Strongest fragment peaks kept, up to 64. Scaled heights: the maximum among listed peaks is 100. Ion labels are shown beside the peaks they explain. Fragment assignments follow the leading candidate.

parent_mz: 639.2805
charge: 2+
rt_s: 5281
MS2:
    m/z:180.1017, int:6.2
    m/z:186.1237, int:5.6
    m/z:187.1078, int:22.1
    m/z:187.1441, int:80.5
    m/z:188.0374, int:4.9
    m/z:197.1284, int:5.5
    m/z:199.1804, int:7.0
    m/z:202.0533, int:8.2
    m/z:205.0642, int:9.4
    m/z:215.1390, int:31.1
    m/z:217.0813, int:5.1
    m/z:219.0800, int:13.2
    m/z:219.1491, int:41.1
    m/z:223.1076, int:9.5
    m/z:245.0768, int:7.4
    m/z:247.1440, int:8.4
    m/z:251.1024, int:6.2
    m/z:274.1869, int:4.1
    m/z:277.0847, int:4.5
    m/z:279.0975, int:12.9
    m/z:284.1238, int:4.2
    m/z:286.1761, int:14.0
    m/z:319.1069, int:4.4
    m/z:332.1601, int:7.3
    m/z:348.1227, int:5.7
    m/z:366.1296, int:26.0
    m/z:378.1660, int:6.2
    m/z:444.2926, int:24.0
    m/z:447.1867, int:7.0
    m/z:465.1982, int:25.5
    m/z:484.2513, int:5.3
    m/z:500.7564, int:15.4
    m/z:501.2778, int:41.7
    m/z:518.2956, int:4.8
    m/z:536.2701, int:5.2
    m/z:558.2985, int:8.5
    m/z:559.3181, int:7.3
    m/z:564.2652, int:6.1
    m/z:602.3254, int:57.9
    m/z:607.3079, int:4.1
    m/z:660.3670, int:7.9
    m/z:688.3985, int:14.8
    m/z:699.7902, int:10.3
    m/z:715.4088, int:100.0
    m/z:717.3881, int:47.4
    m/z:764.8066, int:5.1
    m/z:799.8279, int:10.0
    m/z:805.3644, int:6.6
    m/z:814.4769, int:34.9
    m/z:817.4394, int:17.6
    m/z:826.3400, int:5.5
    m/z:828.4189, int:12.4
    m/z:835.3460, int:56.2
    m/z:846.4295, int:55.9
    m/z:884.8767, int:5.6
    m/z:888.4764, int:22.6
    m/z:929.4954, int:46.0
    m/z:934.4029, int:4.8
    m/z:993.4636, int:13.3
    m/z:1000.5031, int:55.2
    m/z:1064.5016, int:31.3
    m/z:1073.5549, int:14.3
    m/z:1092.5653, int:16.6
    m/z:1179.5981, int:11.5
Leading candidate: no confident match
Neutral mass: 1276.546 Da

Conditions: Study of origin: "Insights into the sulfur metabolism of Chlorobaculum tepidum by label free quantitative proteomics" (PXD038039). The specimen is from Chlorobaculum tepidum TLS. Sample details: material: whole cell lysate; time: 40 hours post incubation. Protease: trypsin. Fragmentation was carried out by HCD.